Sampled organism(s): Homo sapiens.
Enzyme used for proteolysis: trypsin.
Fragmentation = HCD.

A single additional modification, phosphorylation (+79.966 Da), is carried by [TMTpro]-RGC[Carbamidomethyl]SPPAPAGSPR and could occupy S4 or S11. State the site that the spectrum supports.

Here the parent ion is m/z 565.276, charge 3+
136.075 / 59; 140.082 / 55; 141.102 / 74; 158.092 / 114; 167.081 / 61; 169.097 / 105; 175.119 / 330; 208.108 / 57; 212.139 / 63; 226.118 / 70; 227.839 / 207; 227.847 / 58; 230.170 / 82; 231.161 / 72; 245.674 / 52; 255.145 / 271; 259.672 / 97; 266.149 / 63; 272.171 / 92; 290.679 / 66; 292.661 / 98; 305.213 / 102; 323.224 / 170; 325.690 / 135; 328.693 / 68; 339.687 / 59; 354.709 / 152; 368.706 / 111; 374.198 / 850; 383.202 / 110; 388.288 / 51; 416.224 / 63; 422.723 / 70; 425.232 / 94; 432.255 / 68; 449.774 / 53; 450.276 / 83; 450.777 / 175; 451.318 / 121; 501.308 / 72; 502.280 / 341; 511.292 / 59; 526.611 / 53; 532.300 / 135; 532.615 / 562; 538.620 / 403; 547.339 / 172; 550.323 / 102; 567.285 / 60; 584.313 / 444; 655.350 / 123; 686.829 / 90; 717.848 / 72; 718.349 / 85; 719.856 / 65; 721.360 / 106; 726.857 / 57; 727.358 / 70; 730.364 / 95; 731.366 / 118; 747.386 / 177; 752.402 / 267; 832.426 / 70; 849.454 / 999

For y6 at 584.313, y8 at 752.402 and y9 at 849.454, S4 gives a match and placement on S11 gives none. It sits on S4: [TMTpro]-RGC[Carbamidomethyl]S[Phospho]PPAPAGSPR.

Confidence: 99%
Ion assignments: internal-PA-CO at 141.102, y1-NH3 at 158.092, internal-PA at 169.097, y1 at 175.119, internal-PAG at 226.118, b1(2+) at 231.161, y2-NH3 at 255.145, b2(2+) at 259.672, internal-PPA at 266.149, y2 at 272.171, y6(2+) at 292.661, tag ion at 305.213, b3(2+) at 339.687, b4-H3PO4(2+) at 374.198, y4 at 416.224, b5-H3PO4(2+) at 422.723, y9(2+) at 425.232, b2-NH3 at 501.308, p-H3PO4(3+) at 532.615, y6-NH3 at 567.285, y6 at 584.313, y7 at 655.350, b4-H3PO4 at 747.386, y8 at 752.402, y9-NH3 at 832.426, y9 at 849.454